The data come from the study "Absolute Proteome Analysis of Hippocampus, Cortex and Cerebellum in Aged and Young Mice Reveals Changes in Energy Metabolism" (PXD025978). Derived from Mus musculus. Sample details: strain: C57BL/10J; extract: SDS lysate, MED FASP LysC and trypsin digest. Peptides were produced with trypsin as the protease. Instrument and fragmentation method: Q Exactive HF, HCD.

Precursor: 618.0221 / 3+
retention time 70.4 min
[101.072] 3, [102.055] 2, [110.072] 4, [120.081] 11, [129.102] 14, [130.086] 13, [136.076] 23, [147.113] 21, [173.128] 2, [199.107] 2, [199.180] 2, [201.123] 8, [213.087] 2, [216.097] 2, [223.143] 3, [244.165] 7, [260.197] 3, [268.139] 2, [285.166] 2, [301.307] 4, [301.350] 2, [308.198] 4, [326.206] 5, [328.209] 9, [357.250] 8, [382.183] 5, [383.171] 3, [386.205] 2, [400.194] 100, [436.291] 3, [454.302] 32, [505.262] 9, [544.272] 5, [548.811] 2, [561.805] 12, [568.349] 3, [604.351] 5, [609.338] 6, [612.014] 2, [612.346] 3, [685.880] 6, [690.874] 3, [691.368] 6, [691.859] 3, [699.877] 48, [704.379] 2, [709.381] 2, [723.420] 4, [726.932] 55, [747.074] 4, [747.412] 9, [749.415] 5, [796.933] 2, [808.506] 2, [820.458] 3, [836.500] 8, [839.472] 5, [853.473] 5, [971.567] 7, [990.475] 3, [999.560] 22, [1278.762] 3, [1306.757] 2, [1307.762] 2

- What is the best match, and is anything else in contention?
  QRDPRLNEILYPPLK
Conf.: 99%

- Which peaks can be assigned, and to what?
  147.113 y1 +K, 260.197 y2 +L, 357.250 y3 +P, 454.302 y4 +P, 726.932 y12(2+), 285.166 b2 +QR, 400.194 b3 +D, 505.262 b8(2+), 561.805 b9(2+) +I, 699.877 b11(2+) +LY, 796.933 b13(2+) +PP, 853.473 b14(2+) +L, 129.102 y1-H2O, 130.086 y1-NH3, 436.291 y4-H2O, 268.139 b2-NH3, 382.183 b3-H2O, 383.171 b3-NH3, 609.338 b10-H2O(2+), 690.874 b11-H2O(2+), 691.368 b11-NH3(2+), 101.072 a1, 612.014 parent-H2O(3+), 612.346 parent-NH3(3+), 213.087 internal DP, 308.198 internal PPL, 723.420 internal PRLNEI, 102.055 E immonium, 136.076 Y immonium

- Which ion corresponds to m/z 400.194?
  The signal at m/z 400.194 is annotated b3: the first 3 residues (QRD), charge 1+.

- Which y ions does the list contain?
  y1, y2, y3, y4 and y12.